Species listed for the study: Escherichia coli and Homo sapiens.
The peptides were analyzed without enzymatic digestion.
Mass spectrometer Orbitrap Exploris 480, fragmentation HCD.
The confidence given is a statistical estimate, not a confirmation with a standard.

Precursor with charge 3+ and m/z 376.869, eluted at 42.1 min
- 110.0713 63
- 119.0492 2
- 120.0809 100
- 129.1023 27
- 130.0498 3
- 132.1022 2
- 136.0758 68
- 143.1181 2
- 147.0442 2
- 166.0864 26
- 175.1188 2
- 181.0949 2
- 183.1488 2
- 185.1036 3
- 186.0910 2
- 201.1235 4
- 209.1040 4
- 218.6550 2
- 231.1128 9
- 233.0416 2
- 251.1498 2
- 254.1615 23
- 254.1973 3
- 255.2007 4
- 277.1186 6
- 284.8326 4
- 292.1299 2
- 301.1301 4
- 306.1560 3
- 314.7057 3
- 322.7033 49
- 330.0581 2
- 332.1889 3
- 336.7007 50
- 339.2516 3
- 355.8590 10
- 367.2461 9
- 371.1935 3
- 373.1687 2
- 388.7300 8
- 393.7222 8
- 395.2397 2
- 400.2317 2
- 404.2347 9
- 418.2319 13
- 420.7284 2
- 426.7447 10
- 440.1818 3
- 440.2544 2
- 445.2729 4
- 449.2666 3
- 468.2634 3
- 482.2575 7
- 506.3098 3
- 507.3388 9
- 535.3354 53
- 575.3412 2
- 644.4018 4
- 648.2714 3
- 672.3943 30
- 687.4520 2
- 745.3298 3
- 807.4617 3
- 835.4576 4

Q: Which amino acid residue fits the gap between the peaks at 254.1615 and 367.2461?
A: The two peaks differ by 113.0846; this matches leucine or isoleucine (L/I), residue mass 113.0841.

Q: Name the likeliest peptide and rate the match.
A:
1. PRLPAHYQF (confidence 0.99)

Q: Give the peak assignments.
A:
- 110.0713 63 [imm(H)]
- 119.0492 2 [unassigned]
- 120.0809 100 [imm(F)]
- 129.1023 27 [unassigned]
- 130.0498 3 [unassigned]
- 132.1022 2 [unassigned]
- 136.0758 68 [imm(Y)]
- 143.1181 2 [unassigned]
- 147.0442 2 [unassigned]
- 166.0864 26 [y1]
- 175.1188 2 [b3-H2O²⁺]
- 181.0949 2 [unassigned]
- 183.1488 2 [unassigned]
- 185.1036 3 [unassigned]
- 186.0910 2 [unassigned]
- 201.1235 4 [unassigned]
- 209.1040 4 [AH internal]
- 218.6550 2 [unassigned]
- 231.1128 9 [unassigned]
- 233.0416 2 [unassigned]
- 251.1498 2 [unassigned]
- 254.1615 23 [b2]
- 254.1973 3 [unassigned]
- 255.2007 4 [unassigned]
- 277.1186 6 [y2-NH3]
- 284.8326 4 [unassigned]
- 292.1299 2 [YQ internal]
- 301.1301 4 [HY internal]
- 306.1560 3 [PAH internal]
- 314.7057 3 [unassigned]
- 322.7033 49 [unassigned]
- 330.0581 2 [unassigned]
- 332.1889 3 [unassigned]
- 336.7007 50 [b6²⁺]
- 339.2516 3 [a3]
- 355.8590 10 [unassigned]
- 367.2461 9 [b3]
- 371.1935 3 [parent-NH3³⁺]
- 373.1687 2 [y6-NH3²⁺]
- 388.7300 8 [unassigned]
- 393.7222 8 [unassigned]
- 395.2397 2 [unassigned]
- 400.2317 2 [unassigned]
- 404.2347 9 [unassigned]
- 418.2319 13 [b7²⁺]
- 420.7284 2 [unassigned]
- 426.7447 10 [unassigned]
- 440.1818 3 [y3-NH3]
- 440.2544 2 [unassigned]
- 445.2729 4 [unassigned]
- 449.2666 3 [unassigned]
- 468.2634 3 [unassigned]
- 482.2575 7 [b8²⁺]
- 506.3098 3 [unassigned]
- 507.3388 9 [a5]
- 535.3354 53 [b5]
- 575.3412 2 [unassigned]
- 644.4018 4 [a6]
- 648.2714 3 [y5-NH3]
- 672.3943 30 [b6]
- 687.4520 2 [unassigned]
- 745.3298 3 [y6-NH3]
- 807.4617 3 [a7]
- 835.4576 4 [b7]

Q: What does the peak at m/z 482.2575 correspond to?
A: m/z 482.2575 = b8²⁺; the first 8 residues (PRLPAHYQ), charge 2+.